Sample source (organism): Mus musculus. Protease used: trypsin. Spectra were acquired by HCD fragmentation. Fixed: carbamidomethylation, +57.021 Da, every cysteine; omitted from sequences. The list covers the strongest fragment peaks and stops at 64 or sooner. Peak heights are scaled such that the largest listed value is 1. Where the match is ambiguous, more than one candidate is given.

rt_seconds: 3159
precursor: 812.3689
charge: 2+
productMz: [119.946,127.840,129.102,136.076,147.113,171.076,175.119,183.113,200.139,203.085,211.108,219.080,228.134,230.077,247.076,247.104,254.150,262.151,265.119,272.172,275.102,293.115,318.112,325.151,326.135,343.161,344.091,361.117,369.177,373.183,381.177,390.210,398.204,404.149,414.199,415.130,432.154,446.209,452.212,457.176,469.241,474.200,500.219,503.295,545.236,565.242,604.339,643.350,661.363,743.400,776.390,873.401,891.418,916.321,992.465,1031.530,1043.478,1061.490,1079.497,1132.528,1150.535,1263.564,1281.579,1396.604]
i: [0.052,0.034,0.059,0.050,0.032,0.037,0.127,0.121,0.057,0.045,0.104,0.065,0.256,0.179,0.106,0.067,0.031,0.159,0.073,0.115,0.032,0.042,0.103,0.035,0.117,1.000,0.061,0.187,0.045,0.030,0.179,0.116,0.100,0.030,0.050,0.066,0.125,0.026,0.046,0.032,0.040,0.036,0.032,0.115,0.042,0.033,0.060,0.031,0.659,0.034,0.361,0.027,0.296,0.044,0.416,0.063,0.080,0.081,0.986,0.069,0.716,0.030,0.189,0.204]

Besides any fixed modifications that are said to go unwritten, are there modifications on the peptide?
Modifications to report: none.

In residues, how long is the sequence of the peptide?
The peptide has 15 residues.

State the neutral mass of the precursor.
The m/z less the proton mass (1.00728), all multiplied by 2, is 1622.723 Da.

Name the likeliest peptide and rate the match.
LNDMASTDDGTLQSR, 99%

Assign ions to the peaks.
mz,ion
175.119,y_1
200.139,a_2
203.085,internal MA
211.108,b_2-NH3
219.080,internal DM-CO
228.134,b_2
230.077,internal ND
247.076,internal DM
262.151,y_2
318.112,internal DMA
325.151,b_3-H2O
326.135,b_3-NH3
343.161,b_3
361.117,internal NDM
373.183,y_3-NH3
390.210,y_3
432.154,internal NDMA
446.209,y_8++
457.176,b_4-NH3
474.200,b_4
503.295,y_4
545.236,b_5
604.339,y_5
643.350,y_6-H2O
661.363,y_6
776.390,y_7
873.401,y_8-H2O
891.418,y_8
992.465,y_9
1061.490,y_10-H2O
1079.497,y_10
1132.528,y_11-H2O
1150.535,y_11
1263.564,y_12-H2O
1281.579,y_12
1396.604,y_13

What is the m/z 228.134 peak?
The peak at m/z 228.134 belongs to b_2, i.e. the first 2 residues (LN), charge 1+.